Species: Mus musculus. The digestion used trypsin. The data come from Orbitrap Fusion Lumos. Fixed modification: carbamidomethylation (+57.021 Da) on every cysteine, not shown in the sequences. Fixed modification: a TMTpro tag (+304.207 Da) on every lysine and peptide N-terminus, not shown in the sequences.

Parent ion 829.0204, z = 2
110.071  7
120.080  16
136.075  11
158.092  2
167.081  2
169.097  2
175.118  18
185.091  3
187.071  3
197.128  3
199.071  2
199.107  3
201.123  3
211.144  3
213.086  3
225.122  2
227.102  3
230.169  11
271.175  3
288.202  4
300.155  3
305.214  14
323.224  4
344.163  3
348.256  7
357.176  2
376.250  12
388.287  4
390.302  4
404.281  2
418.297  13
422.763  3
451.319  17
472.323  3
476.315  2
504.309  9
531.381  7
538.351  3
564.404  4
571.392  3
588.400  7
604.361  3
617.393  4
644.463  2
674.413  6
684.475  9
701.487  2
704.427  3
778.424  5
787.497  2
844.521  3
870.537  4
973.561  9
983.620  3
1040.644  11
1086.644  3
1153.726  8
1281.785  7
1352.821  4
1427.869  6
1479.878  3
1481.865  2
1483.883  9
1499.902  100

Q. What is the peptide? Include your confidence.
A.
- AQLGLGEIVLAIR [confident]

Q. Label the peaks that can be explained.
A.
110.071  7 none
120.080  16 none
136.075  11 none
158.092  2 y_1-17
167.081  2 none
169.097  2 none
175.118  18 y_1
185.091  3 none
187.071  3 none
197.128  3 none
199.071  2 none
199.107  3 none
201.123  3 none
211.144  3 none
213.086  3 none
225.122  2 none
227.102  3 none
230.169  11 none
271.175  3 y_2-17
288.202  4 y_2
300.155  3 internal LGE
305.214  14 intact tag
323.224  4 none
344.163  3 none
348.256  7 a_1
357.176  2 internal GLGE
376.250  12 b_1
388.287  4 none
390.302  4 none
404.281  2 none
418.297  13 none
422.763  3 none
451.319  17 none
472.323  3 y_4
476.315  2 a_2
504.309  9 b_2
531.381  7 none
538.351  3 none
564.404  4 none
571.392  3 y_5
588.400  7 none
604.361  3 none
617.393  4 b_3
644.463  2 none
674.413  6 b_4
684.475  9 y_6
701.487  2 none
704.427  3 none
778.424  5 none
787.497  2 b_5
844.521  3 b_6
870.537  4 y_8
973.561  9 b_7
983.620  3 y_9
1040.644  11 y_10
1086.644  3 b_8
1153.726  8 y_11
1281.785  7 y_12
1352.821  4 none
1427.869  6 none
1479.878  3 none
1481.865  2 none
1483.883  9 none
1499.902  100 none

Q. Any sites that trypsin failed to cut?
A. There are none.

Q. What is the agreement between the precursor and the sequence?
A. From the calculated m/z, 829.0202, an error of +0.2 ppm follows.

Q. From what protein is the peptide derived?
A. Tetratricopeptide repeat protein 33 (Ttc33, Q9D6K7), residues 136 to 148.

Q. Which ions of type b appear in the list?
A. b1, b2, b3, b4, b5, b6, b7 and b8.